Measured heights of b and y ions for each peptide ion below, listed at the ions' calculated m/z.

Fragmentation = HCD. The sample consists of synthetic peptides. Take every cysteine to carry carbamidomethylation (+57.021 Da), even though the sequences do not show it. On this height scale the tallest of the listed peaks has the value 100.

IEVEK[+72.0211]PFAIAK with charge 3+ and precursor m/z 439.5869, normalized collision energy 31
- 147.113  45 y1
- 218.150  34 y2
- 243.134  39 b2
- 323.700  6 y6++
- 331.234  11 y3
- 336.184  1 b5++
- 342.202  7 b3
- 402.271  8 y4
- 488.279  10 y8++
- 537.813  26 y9++
- 549.340  4 y5
- 602.335  28 y10++
- 646.392  100 y6
- 975.551  12 y8
- 986.519  6 b8
- 1074.619  1 y9

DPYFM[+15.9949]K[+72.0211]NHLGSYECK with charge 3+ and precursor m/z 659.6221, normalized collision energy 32
- 147.113  73 y1
- 213.087  100 b2
- 376.150  52 b3
- 436.186  1 y3
- 523.219  12 b4
- 561.240  10 b8++
- 646.292  4 b10++
- 670.254  1 b5
- 743.303  11 y6
- 835.861  2 b13++
- 856.387  2 y7
- 870.370  5 b6
- 984.413  1 b7

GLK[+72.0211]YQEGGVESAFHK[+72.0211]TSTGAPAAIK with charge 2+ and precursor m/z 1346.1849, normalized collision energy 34
- 147.113  10 y1
- 171.113  6 b2
- 260.197  12 y2
- 331.234  19 y3
- 371.229  100 b3
- 402.271  7 y4
- 499.324  75 y5
- 534.292  11 b4
- 570.361  9 y6
- 627.382  16 y7
- 728.430  8 y8
- 791.393  7 b6
- 815.462  14 y9
- 916.510  28 y10
- 950.992  6 y19++
- 1015.513  4 y20++
- 1116.626  23 y11
- 1161.074  11 y22++
- 1253.685  24 y12
- 1261.132  6 y23++
- 1400.753  14 y13
- 1558.822  12 y15
- 1575.744  10 b14
- 1687.865  9 y16
- 1775.860  7 b15
- 1843.955  5 y18
- 1900.976  17 y19

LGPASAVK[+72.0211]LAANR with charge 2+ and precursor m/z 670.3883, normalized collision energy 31
- 171.113  6 b2
- 175.119  100 y1
- 268.166  16 b3
- 289.162  11 y2
- 339.203  1 b4
- 360.199  32 y3
- 426.235  7 b5
- 431.236  22 y4
- 497.272  7 b6
- 526.311  4 b11++
- 544.320  36 y5
- 585.336  14 y11++
- 596.340  61 b7
- 744.436  44 y6
- 796.456  8 b8
- 843.505  29 y7
- 914.542  41 y8
- 980.578  1 b10
- 1001.574  60 y9
- 1072.611  14 y10
- 1169.664  8 y11

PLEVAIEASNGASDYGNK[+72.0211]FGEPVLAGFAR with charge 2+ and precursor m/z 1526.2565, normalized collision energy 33
- 211.144  46 b2
- 246.156  31 y2
- 340.187  98 b3
- 439.255  51 b4
- 450.246  36 y4
- 510.292  61 b5
- 521.283  48 y5
- 830.488  100 y8

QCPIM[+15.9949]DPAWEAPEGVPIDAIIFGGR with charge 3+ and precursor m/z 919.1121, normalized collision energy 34
- 175.119  27 y1
- 232.140  3 y2
- 289.162  5 y3
- 436.230  5 y4
- 529.803  3 y10++
- 549.314  10 y5
- 662.398  4 y6
- 733.436  25 y7
- 848.462  17 y8
- 961.547  9 y9
- 1058.599  100 y10
- 1157.668  5 y11
- 1214.689  9 y12
- 1343.732  5 y13
- 1440.785  27 y14
- 1511.822  4 y15

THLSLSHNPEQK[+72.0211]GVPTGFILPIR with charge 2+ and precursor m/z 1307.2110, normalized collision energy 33
- 175.119  14 y1
- 239.114  48 b2
- 352.198  44 b3
- 385.256  33 y3
- 439.230  30 b4
- 498.340  11 y4
- 552.314  10 b5
- 639.346  24 b6
- 776.405  14 b7
- 890.448  78 b8
- 1013.614  92 y9
- 1131.616  13 y20++
- 1169.704  49 y11
- 1188.158  16 y21++
- 1369.820  24 y12
- 1444.718  8 b12
- 1497.879  16 y13
- 1600.808  20 b14
- 1723.974  100 y15
- 1838.017  32 y16
- 1975.076  12 y17

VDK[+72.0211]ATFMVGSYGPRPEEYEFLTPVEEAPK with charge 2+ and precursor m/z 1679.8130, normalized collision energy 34
- 147.113  18 y1
- 244.166  100 y2
- 315.203  47 y3
- 415.219  27 b3
- 444.245  20 y4
- 486.256  9 b4
- 573.288  18 y5
- 734.372  9 b6
- 769.409  40 y7
- 865.412  7 b7
- 870.457  7 y8
- 1680.800  26 y14

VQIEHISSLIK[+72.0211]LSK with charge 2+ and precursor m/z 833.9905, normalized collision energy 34
- 147.113  36 y1
- 228.134  100 b2
- 234.145  40 y2
- 341.218  21 b3
- 347.229  29 y3
- 470.261  8 b4
- 504.280  4 b9++
- 547.345  43 y4
- 599.364  25 y10++
- 607.320  38 b5
- 660.429  13 y5
- 660.880  6 b11++
- 720.404  35 b6
- 773.513  7 y6
- 860.545  20 y7
- 894.468  7 b8
- 947.577  84 y8
- 1007.552  16 b9
- 1060.661  43 y9
- 1120.636  38 b10
- 1197.720  39 y10
- 1320.752  25 b11
- 1326.763  12 y11
- 1439.847  18 y12

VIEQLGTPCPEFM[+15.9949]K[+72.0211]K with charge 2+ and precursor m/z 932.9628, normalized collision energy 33
- 147.113  27 y1
- 213.160  76 b2
- 342.202  30 b3
- 347.229  20 y2
- 470.261  29 b4
- 494.264  25 y3
- 583.345  17 b5
- 641.333  31 y4
- 867.428  100 y6
- 1282.581  18 y10

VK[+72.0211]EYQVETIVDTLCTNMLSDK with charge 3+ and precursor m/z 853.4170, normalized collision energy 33
- 147.113  38 y1
- 262.140  29 y2
- 297.152  4 y5++
- 300.192  54 b2
- 349.172  69 y3
- 360.682  17 b5++
- 410.216  19 b6++
- 429.234  65 b3
- 462.256  40 y4
- 474.737  18 b7++
- 525.261  45 b8++
- 592.298  27 b4
- 593.296  28 y5
- 631.337  5 b10++
- 707.339  35 y6
- 720.356  100 b5
- 808.387  42 y7
- 819.425  70 b6
- 948.467  30 b7
- 1049.515  32 b8

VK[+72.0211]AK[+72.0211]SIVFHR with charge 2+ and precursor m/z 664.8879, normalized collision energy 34
- 175.119  18 y1
- 300.192  33 b2
- 312.178  10 y2
- 371.229  17 b3
- 459.246  19 y3
- 479.777  2 y7++
- 515.296  3 y8++
- 558.315  16 y4
- 571.345  4 b4
- 615.354  12 y9++
- 658.377  1 b5
- 671.399  11 y5
- 758.431  41 y6
- 771.461  2 b6
- 870.529  1 b7
- 958.547  37 y7
- 1029.584  100 y8
- 1154.657  1 b9
- 1229.700  4 y9

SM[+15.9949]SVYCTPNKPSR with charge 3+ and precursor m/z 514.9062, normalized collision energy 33
- 175.119  15 y1
- 235.075  33 b2
- 262.151  3 y2
- 301.174  1 y5++
- 322.107  8 b3
- 349.701  17 y6++
- 359.204  41 y3
- 400.225  10 y7++
- 487.299  9 y4
- 601.342  11 y5
- 698.394  100 y6
- 799.442  41 y7

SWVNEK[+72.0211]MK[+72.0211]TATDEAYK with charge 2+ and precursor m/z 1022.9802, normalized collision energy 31
- 147.113  78 y1
- 274.119  100 b2
- 310.176  21 y2
- 381.213  15 y3
- 574.276  2 b8++
- 616.273  14 b5
- 726.330  60 y6
- 779.869  21 y12++
- 816.389  2 b6
- 836.890  5 y13++
- 868.396  4 b14++
- 898.415  49 y8
- 1098.531  37 y9
- 1147.545  5 b8
- 1229.572  28 y10
- 1429.688  22 y11
- 1672.773  20 y13